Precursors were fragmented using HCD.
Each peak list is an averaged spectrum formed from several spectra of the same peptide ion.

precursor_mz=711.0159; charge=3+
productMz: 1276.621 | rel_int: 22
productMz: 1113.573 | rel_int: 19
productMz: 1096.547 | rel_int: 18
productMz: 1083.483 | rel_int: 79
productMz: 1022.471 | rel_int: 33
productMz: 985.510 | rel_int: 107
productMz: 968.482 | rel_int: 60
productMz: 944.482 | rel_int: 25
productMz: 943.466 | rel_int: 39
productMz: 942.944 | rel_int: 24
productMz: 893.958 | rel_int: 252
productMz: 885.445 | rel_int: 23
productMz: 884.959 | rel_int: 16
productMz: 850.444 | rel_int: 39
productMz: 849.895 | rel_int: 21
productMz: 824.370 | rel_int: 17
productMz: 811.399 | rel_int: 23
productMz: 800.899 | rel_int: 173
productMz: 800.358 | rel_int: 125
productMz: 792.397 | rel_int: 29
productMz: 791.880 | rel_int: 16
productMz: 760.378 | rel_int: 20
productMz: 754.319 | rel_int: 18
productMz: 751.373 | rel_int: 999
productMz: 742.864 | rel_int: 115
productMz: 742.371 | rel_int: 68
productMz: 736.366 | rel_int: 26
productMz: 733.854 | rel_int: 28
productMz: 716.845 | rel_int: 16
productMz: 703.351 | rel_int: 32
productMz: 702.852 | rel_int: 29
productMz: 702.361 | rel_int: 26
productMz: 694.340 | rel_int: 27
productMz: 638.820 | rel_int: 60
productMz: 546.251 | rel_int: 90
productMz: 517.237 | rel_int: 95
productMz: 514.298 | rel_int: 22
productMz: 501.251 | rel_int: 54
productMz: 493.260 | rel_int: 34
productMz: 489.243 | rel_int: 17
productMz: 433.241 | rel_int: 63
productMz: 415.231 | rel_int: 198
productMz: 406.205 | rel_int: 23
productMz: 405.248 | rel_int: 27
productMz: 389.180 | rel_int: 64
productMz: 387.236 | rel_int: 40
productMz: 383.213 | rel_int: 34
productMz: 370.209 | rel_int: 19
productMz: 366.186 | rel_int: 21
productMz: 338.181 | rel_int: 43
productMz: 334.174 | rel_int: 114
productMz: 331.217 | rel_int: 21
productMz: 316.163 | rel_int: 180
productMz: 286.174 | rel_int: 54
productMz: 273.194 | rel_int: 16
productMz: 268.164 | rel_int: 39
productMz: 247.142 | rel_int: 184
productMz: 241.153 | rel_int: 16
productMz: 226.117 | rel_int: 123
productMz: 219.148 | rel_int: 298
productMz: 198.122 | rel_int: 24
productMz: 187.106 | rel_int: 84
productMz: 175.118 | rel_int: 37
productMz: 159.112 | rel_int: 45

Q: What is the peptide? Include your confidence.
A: FVSVVPQYQPS[Phospho]VSSAGSRR
Match confidence: probable, 90%

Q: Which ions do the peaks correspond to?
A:
y1: 175.118
y2: 331.217
y10: 1083.483
y14^2: 800.358
y15^2: 849.895
y17^2: 942.944
b2: 247.142
b3: 334.174
b4: 433.241
y7-H2O: 702.361
y10-H3PO4: 985.510
y10-H3PO4^2: 493.260
y11-H3PO4: 1113.573
y12-H3PO4: 1276.621
y12-H3PO4^2: 638.820
y13-H3PO4^2: 702.852
y14-H3PO4^2: 751.373
y15-H3PO4^2: 800.899
y16-H3PO4^2: 850.444
y17-H3PO4^2: 893.958
b3-H2O: 316.163
b4-H2O: 415.231
b5-H2O: 514.298
a2: 219.148
a4: 405.248
int VS-CO: 159.112
int VS: 187.106
int PQ-CO: 198.122
int PQ: 226.117
int VSV-H2O: 268.164
int VSV: 286.174
int PQY: 389.180
int PQYQ: 517.237
y13-H3PO4^2+i: 703.351

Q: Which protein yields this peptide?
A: Raftlin (Rftn1, Q6A0D4), residues 158 to 176.

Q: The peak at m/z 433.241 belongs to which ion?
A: The ion b4 gives the peak at m/z 433.241; it corresponds to the first 4 residues (FVSV), charge 1+.

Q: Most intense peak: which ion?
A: It is y14-H3PO4^2 at m/z 751.373: the last 14 residues (PQYQPSVSSAGSRR), charge 2+ after loss of phosphoric acid.

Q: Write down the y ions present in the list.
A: y1, y2, y10, y14, y15 and y17.